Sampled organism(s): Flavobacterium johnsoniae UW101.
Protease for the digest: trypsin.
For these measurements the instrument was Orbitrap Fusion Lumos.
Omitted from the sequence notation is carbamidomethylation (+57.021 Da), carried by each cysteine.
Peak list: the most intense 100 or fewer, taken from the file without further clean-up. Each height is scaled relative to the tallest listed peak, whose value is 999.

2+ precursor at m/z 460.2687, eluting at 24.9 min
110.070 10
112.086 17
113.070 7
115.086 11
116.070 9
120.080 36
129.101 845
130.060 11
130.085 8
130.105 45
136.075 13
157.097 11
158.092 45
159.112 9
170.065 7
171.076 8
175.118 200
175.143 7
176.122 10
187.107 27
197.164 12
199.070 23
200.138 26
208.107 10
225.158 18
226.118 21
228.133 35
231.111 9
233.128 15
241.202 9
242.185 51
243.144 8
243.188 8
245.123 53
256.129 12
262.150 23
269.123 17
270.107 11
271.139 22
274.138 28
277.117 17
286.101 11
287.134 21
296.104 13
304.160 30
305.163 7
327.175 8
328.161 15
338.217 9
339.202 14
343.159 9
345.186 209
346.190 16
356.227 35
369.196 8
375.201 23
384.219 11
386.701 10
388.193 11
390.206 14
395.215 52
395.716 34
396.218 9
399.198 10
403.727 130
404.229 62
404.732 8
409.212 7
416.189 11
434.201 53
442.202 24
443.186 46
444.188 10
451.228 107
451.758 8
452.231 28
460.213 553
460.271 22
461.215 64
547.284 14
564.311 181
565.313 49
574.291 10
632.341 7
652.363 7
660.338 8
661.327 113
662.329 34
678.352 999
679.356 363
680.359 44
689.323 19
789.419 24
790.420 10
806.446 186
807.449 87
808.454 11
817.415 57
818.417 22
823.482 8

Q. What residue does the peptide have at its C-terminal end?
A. The residue is arginine (R).

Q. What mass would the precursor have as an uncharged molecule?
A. 918.523 Da, obtained as 2 × (m/z − 1.00728).

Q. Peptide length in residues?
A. 7 residues in total.

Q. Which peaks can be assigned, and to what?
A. 175.12 -> y1 +R, 304.16 -> y2 +E, 451.23 -> y3 +F, 564.31 -> y4 +L, 678.35 -> y5 +N, 806.45 -> y6 +K, 403.73 -> y6++, 242.19 -> b2 +IK, 356.23 -> b3 +N, 158.09 -> y1-NH3, 287.13 -> y2-NH3, 434.20 -> y3-NH3, 547.28 -> y4-NH3, 660.34 -> y5-H2O, 661.33 -> y5-NH3, 789.42 -> y6-NH3, 395.22 -> y6-NH3++, 225.16 -> b2-NH3, 338.22 -> b3-H2O, 339.20 -> b3-NH3, 451.76 -> p-NH3++, 460.27 -> p++, 200.14 -> internal NL-CO, 228.13 -> internal NL, 243.14 -> internal KN, 277.12 -> internal FE, 375.20 -> internal NLF, 112.09 -> imm R-NH3, 120.08 -> imm F, 176.12 -> y1 iso1, 243.19 -> b2 iso1, 305.16 -> y2 iso1, 395.72 -> y6-NH3++ iso1, 396.22 -> y6-NH3++ iso2, 404.23 -> y6++ iso1, 404.73 -> y6++ iso2, 452.23 -> y3 iso1, 565.31 -> y4 iso1, 662.33 -> y5-NH3 iso1, 679.36 -> y5 iso1, 680.36 -> y5 iso2, 790.42 -> y6-NH3 iso1, 807.45 -> y6 iso1, 808.45 -> y6 iso2

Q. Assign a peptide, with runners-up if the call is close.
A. IKNLFER
Posterior probability: 0.99

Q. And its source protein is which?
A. Enoyl-CoA hydratase/isomerase (Fjoh_3100, A5FFA9), residues 245 to 251.